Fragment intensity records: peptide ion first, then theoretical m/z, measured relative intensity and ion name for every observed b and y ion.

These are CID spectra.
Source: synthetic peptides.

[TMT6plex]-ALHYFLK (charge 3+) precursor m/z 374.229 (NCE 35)
147.113	10	y1
260.197	6	y2
276.179	43	b3^2
285.668	5	y4^2
301.207	6	b1
354.197	14	y5^2
357.710	53	b4^2
407.265	16	y3
414.291	54	b2
431.245	100	b5^2
487.787	43	b6^2
551.350	22	b3
570.329	51	y4
714.414	3	b4
861.482	1	b5

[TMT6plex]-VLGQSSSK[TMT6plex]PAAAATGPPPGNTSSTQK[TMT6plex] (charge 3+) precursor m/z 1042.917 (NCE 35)
329.239	8	b1
376.276	8	y1
442.323	9	b2
499.344	5	b3
504.334	6	y2
574.809	10	y9^2
605.382	10	y3
623.335	87	y10^2
627.403	7	b4
671.862	77	y11^2
671.908	43	b9^2
692.414	12	y4
700.373	19	y12^2
707.427	21	b10^2
714.435	5	b5
742.945	57	b11^2
750.896	8	y13^2
778.464	72	b12^2
779.446	23	y5
786.415	3	y14^2
801.467	4	b6
813.983	37	b13^2
821.934	1	y15^2
857.452	1	y16^2
864.506	60	b14^2
880.494	18	y6
888.499	5	b7
892.971	100	y17^2
941.497	50	y18^2
990.070	12	b17^2
994.537	9	y7
1051.558	9	y8
1067.107	3	b19^2
1120.126	7	y19^2
1124.129	14	b20^2
1148.611	35	y9
1163.642	3	y20^2
1174.652	9	b21^2
1207.158	8	y21^2
1218.168	7	b22^2
1245.664	84	y10
1250.674	11	y22^2
1261.684	3	b23^2
1312.208	3	b24^2
1314.703	6	y23^2
1342.809	88	b9
1343.214	57	y24^2
1376.238	8	b25^2
1399.738	81	y12
1413.847	5	b10
1484.884	25	b11
1500.786	28	y13
1555.921	10	b12
1571.823	15	y14
1626.958	13	b13
1642.860	9	y15
1713.897	3	y16
1728.006	15	b14
1784.934	36	y17
1881.987	10	y18

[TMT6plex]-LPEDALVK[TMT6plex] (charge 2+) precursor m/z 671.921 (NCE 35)
343.254	43	b1
376.276	23	y1
475.344	13	y2
500.797	4	y7^2
569.350	7	b3
588.428	10	y3
659.465	51	y4
684.377	38	b4
755.414	5	b5
774.492	12	y5
868.498	9	b6
903.535	3	y6
967.566	10	b7
1000.588	100	y7